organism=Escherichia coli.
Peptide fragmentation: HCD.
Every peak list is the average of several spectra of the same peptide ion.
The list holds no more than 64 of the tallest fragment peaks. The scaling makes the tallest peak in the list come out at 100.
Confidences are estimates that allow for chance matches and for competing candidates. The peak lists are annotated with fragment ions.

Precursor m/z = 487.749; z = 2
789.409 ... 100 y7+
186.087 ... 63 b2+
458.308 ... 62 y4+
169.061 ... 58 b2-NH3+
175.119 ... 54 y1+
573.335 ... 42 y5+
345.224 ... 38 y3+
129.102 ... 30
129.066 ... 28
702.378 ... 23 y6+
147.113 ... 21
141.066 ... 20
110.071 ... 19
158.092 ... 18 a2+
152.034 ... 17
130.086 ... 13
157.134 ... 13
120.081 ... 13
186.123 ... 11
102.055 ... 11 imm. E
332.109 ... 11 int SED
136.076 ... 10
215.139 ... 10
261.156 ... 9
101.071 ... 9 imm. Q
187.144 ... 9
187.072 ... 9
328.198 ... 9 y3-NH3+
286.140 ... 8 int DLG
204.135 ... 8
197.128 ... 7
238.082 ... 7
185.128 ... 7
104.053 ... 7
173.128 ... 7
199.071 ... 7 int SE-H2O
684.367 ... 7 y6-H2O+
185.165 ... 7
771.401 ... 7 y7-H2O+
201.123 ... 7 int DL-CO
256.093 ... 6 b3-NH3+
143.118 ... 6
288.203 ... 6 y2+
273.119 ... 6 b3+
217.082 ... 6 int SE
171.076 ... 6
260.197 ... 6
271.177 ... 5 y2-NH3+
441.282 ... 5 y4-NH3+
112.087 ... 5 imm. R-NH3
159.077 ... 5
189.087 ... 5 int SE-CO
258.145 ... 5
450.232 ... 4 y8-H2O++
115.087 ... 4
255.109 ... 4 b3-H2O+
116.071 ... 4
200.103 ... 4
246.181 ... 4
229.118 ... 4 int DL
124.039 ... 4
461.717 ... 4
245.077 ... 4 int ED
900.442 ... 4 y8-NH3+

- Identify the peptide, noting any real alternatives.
  GQSEDLGLR - 0.99

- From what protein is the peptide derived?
  Acyl-CoA thioesterase 2 (tesB, P0AGG2), residues 24 to 32.

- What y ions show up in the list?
  y1, y2, y3, y4, y5, y6 and y7.